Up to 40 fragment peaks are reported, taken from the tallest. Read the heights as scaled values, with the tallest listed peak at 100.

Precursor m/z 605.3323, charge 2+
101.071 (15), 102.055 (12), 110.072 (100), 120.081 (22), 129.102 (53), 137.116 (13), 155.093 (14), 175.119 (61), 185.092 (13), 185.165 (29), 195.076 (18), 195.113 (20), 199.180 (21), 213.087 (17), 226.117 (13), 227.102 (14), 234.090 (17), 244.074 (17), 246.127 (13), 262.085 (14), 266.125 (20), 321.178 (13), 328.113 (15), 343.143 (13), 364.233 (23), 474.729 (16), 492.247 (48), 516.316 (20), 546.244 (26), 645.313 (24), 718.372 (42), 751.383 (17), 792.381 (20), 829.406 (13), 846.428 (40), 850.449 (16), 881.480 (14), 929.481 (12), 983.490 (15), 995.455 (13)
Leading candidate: LIHQSDIIDR (confidence 0.99)
Mods: none
Theoretical neutral mass: 1208.6513 Da
Precursor mass error: -1.1 ppm
Matched intensity: 46%
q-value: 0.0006
Organism: Homo sapiens
Observed mass: 1208.650 Da
Stretches of unproven order: S5-D6, I7-D9
Ion assignments:
101.07 imm(Q)
110.07 imm(H)
175.12 y1
199.18 a2
266.13 int HQ
364.23 b3
492.25 y8^2
516.32 y4
718.37 y6
829.41 y7-NH3
846.43 y7
983.49 y8

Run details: The analysed material came from Homo sapiens. Conditions of this sample: strain: HEK293T; material: nuclear extract pull-down; extract: mononucleosome pull-down, in-gel digest; bait: H2AK119ub1 mononucleosome and unmodified H2A mononucleosome mixed. The digest was prepared with trypsin. Note that the data were acquired on Q Exactive with HCD fragmentation.